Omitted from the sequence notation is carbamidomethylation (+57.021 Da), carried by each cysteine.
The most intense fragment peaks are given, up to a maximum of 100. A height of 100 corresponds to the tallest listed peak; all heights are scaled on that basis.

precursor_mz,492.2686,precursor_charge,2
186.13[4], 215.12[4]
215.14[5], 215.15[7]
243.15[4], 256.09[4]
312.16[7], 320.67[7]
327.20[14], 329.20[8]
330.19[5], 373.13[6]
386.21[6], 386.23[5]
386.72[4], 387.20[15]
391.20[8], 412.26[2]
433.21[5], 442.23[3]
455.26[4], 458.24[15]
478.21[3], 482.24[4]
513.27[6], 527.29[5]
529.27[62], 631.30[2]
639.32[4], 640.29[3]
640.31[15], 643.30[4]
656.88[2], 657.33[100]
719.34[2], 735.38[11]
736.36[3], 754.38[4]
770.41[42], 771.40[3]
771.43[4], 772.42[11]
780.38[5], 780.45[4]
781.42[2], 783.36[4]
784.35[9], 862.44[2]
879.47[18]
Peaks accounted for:
ion	m/z
y3	329.20
y4	458.24
y5	529.27
y6	657.33
y7	770.41
b3	327.20
b4	455.26
y3-NH3	312.16
y6-H2O	639.32
y6-NH3	640.31
Match: NVIQAEPGR 99%
Calculated monoisotopic mass: 982.5196 Da | Share of listed intensity explained: 57% | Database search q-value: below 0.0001 | Protein match: Lipoprotein (BKM63_11455, A0A1J7BUH9) | Species: Flavobacterium johnsoniae | Precursor neutral mass: 982.523 Da | Stretches of unproven order: N1-V2, P7-R9

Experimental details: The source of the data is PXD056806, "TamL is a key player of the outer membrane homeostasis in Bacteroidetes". Organism: Flavobacterium johnsoniae. Protease for the digest: trypsin. Acquisition was done on timsTOF Pro.